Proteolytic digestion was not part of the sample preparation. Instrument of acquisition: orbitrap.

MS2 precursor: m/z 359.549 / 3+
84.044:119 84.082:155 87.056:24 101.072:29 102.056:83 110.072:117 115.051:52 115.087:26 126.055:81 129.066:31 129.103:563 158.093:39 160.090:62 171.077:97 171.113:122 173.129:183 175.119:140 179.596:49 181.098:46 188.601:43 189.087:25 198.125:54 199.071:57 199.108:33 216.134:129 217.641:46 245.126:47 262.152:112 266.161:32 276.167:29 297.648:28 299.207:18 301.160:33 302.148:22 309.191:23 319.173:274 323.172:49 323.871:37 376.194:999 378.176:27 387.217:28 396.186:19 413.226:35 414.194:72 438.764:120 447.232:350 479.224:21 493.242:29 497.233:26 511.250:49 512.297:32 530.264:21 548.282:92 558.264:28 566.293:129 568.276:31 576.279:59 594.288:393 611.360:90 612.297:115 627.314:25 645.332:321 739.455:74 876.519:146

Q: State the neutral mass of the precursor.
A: Neutral mass: 1075.625 Da; formula: (m/z − 1.00728) × 3.

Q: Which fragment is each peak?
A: imm K-NH3 at 84.082 | imm H at 110.072 | y1-NH3 at 158.093 | a2 at 173.129 | y1 at 175.119 | y2 at 276.167 | y3 at 413.226 | y7^2 at 438.764 | y4 at 512.297 | y5 at 611.360 | y6 at 739.455 | y7 at 876.519

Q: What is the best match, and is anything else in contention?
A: TVHKVVHTR - very strong, 99%

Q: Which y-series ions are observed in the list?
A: y1, y2, y3, y4, y5, y6 and y7.